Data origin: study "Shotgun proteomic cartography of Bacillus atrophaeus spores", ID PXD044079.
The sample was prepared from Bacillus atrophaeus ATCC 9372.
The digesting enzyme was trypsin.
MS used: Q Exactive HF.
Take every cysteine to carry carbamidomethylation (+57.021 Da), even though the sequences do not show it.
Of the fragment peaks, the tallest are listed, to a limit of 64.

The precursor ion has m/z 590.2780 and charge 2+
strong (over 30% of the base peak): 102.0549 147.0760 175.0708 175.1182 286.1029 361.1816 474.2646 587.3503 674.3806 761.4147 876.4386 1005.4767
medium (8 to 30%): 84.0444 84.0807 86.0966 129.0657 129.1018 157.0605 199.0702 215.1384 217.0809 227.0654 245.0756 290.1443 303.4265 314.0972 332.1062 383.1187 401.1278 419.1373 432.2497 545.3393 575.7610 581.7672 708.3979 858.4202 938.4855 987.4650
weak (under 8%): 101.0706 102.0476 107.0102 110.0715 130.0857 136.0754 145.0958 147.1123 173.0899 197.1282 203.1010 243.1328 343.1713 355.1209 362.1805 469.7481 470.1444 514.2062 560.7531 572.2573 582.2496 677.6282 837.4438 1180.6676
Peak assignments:
* 175.1182 = y1
* 290.1443 = y2
* 361.1816 = y3
* 474.2646 = y4
* 587.3503 = y5
* 674.3806 = y6
* 761.4147 = y7
* 876.4386 = y8
* 1005.4767 = y9
* 175.0708 = b2
* 419.1373 = b4
* 343.1713 = y3-H2O
* 858.4202 = y8-H2O
* 987.4650 = y9-H2O
* 157.0605 = b2-H2O
* 286.1029 = b3-H2O
* 401.1278 = b4-H2O
* 147.0760 = a2
* 581.7672 = p-NH3^2
* 199.0702 = internal-SE-H2O
* 217.0809 = internal-SE
* 227.0654 = internal-ED-H2O
* 245.0756 = internal-ED
* 314.0972 = internal-SED-H2O
* 332.1062 = internal-SED
* 84.0444 = imm. E-H2O
* 86.0966 = imm. L/I
* 102.0549 = imm. E
Likeliest peptide: SSEDSSLLADR - 99%
Modifications: none
Monoisotopic mass: 1178.5415 Da
Precursor error: -0.1 ppm
Matched intensity: 75%
Backbone bonds with an ion: 9 of 10
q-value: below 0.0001
Protein: Enoyl-CoA hydratase (BATR1942_12030, A0ABM5LZS2)
Species: Bacillus atrophaeus
Probably mixed in: ELTEYIERK, charge 2, m/z 590.81; its peaks: y1 147.1123, b2 243.1328, y4 545.3393, y5 708.3979, y6 837.4438, y7 938.4855